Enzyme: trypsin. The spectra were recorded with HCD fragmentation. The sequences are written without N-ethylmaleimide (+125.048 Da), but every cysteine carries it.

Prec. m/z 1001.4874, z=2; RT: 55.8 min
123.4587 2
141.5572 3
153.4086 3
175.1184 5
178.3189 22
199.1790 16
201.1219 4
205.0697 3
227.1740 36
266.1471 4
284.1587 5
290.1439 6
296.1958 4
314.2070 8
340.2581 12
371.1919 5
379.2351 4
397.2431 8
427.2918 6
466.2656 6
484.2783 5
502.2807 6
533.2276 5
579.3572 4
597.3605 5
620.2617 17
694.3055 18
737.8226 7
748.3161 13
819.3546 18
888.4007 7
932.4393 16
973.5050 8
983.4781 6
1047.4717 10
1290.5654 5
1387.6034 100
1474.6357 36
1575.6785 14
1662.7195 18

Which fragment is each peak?
y12 1387.6034; b2 227.1740; y13 1474.6357; y7 819.3546; y15 1662.7195; y12(2+) 694.3055; y5 620.2617; a2 199.1790; y8 932.4393; y14 1575.6785; y6 748.3161; b3 340.2581; y9 1047.4717; internal-LIS 314.2070; y13(2+) 737.8226; y16(2+) 888.4007; y2 290.1439; b4 427.2918; y11 1290.5654; y4 533.2276; b6-H2O 597.3605; y1 175.1184; internal-IS 201.1219; internal-LIS-H2O 296.1958

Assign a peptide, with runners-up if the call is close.
LLISTSPNEDLAQSNEDR - confident

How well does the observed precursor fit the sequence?
The computed m/z is 1001.4898; the error is therefore -2.4 ppm.

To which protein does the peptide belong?
BY PROTMAP: gi|472587037|gb|EMS24536.1| pseudouridine synthase [Rhodosporidium toruloides NP11] (FGENESH: predicted gene_2.358, A0A0K3C8Y5, Rhodotorula toruloides), residues 716 to 733 (other genes whose proteins hold it: 1).